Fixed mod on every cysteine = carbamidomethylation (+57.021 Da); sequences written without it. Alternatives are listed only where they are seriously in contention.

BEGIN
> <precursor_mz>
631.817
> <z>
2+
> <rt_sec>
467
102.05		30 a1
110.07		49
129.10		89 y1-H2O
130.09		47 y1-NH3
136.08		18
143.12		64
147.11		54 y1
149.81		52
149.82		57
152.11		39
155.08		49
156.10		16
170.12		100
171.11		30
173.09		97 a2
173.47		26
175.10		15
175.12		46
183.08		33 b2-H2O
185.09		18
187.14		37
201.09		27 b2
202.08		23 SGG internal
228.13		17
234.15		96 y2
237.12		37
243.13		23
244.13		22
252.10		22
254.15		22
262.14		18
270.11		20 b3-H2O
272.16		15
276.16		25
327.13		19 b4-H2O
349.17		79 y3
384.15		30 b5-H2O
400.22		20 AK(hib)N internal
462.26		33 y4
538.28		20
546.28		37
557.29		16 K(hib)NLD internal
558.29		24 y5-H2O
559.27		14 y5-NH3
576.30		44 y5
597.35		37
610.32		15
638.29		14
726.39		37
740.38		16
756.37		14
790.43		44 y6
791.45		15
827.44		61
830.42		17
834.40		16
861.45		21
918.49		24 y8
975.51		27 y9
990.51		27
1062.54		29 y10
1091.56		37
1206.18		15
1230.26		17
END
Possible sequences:
1. EASGGAK(hib)NLDSK (fairly confident, 90%)
PTMs: hydroxyisobutyrylation on K7 | Molecular formula: C51H87N15O22 | Matched intensity: 43% | Cleavages seen: 9 of 11 | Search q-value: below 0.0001 | Protein match: Regulator of G-protein signaling 7-binding protein (Rgs7bp, Q8BQP9) | Observed mass: 1261.619 Da | Order not fixed by the main ion series: E1-A2, G5-A6

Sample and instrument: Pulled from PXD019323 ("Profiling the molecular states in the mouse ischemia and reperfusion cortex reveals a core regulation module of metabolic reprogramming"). The sample derives from Mus musculus. Enzymatic digestion was performed using trypsin. The mass spectrometer used was Q Exactive Plus, with HCD as the fragmentation method.